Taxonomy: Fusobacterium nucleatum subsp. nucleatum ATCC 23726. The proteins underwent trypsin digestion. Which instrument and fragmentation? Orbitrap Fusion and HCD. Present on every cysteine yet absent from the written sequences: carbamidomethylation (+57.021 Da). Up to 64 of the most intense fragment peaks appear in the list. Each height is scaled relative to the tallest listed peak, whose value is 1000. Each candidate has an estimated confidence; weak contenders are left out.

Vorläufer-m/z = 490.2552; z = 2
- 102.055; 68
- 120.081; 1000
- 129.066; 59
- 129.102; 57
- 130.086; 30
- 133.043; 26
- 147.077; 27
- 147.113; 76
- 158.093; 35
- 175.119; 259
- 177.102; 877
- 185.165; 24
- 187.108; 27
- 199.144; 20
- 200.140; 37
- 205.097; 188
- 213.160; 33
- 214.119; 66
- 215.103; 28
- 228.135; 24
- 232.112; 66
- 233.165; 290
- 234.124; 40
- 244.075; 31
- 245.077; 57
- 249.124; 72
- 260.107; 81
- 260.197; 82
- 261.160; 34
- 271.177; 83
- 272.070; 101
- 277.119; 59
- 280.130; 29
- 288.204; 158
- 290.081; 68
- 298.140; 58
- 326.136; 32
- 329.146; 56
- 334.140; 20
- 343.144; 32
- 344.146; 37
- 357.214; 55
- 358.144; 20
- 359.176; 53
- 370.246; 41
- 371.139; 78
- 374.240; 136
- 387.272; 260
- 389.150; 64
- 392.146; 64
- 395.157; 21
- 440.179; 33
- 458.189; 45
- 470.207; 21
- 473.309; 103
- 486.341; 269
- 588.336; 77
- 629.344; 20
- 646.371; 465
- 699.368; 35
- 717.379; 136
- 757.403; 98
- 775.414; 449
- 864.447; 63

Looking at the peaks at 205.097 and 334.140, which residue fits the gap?
The two peaks differ by 129.043; this matches glutamate (E), residue mass 129.043.

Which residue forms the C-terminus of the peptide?
Arginine, symbol R.

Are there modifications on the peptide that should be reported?
None to report.

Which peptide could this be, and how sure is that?
* GFECVVLR (confidence 0.99)

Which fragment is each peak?
102.055 -> imm(E); 120.081 -> imm(F); 133.043 -> imm(C(cam)); 158.093 -> y1-NH3+; 175.119 -> y1+; 177.102 -> a2+; 185.165 -> internal VL-CO; 199.144 -> internal VV; 205.097 -> b2+; 213.160 -> internal VL; 232.112 -> internal CV-CO; 249.124 -> internal FE-CO; 260.107 -> internal CV; 271.177 -> y2-NH3+; 272.070 -> internal EC-H2O; 277.119 -> internal FE; 288.204 -> y2+; 290.081 -> internal EC; 334.140 -> b3+; 359.176 -> internal CVV; 370.246 -> y3-NH3+; 371.139 -> internal ECV-H2O; 387.272 -> y3+; 389.150 -> internal ECV; 486.341 -> y4+; 629.344 -> y5-NH3+; 646.371 -> y5+; 757.403 -> y6-H2O+; 775.414 -> y6+

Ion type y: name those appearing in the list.
y1, y2, y3, y4, y5 and y6.